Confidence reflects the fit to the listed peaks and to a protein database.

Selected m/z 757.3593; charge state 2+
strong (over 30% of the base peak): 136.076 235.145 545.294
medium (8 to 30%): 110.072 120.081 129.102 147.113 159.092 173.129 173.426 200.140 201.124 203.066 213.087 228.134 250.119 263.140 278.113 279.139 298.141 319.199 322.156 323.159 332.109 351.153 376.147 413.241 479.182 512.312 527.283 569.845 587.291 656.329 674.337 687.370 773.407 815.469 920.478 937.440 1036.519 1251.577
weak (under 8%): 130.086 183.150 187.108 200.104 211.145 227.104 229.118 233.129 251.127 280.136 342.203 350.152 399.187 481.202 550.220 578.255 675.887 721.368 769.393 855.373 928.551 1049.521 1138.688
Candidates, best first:
* YVSDEFVEPEATK 99%
Theoretical neutral mass: 1512.6984 Da
Error: +3.7 ppm
Share of listed intensity explained: 58%
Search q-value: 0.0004
Measured neutral mass: 1512.704 Da
Order not fixed by the main ion series: Y1-V2, S3-D4, P9-E10, A11-T12
Annotation:
mz,ion
120.081,imm. F
129.102,y1-H2O
130.086,y1-NH3
136.076,imm. Y
147.113,y1
187.108,internal-VS
201.124,internal-VE-CO
203.066,internal-SD
227.104,internal-EP
229.118,internal-VE
235.145,a2
263.140,b2
298.141,internal-PEA
319.199,y3
332.109,internal-SDE
399.187,internal-PEAT
479.182,internal-SDEF
527.283,y5-H2O
545.294,y5
656.329,y6-H2O
674.337,y6
773.407,y7
920.478,y8
1049.521,y9
1251.577,y11
Apparently also in the isolation window: YPDPLIKPNDTIK [z=2] - y6 687.370, y7 815.469, y8 928.551, y10 1138.688

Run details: The material is from Arabidopsis thaliana. Recorded for this sample: strain: T87 cell line; material: cultured cells; genotype: stably expressing 3xFLAG-10xHis-NRPE1 and GFP; extract: anti-FLAG affinity purified Pol V complex; medium: JPL3 medium. Proteins were subjected to digestion with trypsin. Fragmentation by HCD; spectra measured on Q Exactive.